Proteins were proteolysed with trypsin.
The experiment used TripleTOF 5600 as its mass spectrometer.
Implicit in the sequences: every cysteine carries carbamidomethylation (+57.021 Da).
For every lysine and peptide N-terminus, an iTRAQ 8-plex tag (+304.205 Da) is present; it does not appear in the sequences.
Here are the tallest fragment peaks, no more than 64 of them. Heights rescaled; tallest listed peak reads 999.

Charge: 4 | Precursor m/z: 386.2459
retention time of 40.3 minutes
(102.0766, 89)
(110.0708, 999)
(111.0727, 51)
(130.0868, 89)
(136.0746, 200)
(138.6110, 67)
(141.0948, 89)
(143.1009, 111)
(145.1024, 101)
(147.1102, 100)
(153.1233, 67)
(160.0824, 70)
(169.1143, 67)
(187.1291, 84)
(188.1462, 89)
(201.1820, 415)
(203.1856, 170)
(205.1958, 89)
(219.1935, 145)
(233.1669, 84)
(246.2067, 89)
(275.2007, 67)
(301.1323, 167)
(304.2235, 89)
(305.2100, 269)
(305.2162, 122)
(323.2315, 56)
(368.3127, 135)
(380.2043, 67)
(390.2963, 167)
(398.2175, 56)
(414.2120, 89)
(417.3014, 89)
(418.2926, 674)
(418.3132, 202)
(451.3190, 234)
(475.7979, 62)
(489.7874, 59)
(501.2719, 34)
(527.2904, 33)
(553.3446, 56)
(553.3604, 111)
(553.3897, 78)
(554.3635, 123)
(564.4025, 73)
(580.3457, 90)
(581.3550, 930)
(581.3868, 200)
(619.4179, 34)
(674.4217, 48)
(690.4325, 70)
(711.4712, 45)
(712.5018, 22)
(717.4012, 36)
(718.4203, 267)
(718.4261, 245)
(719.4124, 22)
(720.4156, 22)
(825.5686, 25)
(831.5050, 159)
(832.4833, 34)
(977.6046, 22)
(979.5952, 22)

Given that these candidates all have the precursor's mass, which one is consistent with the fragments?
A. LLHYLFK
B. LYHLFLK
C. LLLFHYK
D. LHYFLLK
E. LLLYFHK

Selected: B, LYHLFLK.

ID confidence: 99%
Peak assignments:
* 110.0708 = imm. H
* 111.0727 = imm. H 13C
* 136.0746 = imm. Y
* 301.1323 = internal YH
* 398.2175 = internal HLF
* 414.2120 = internal YHL
* 418.2926 = b1
* 451.3190 = y1
* 489.7874 = b5++
* 553.3604 = a2
* 564.4025 = y2
* 581.3550 = b2
* 711.4712 = y3
* 718.4203 = b3
* 831.5050 = b4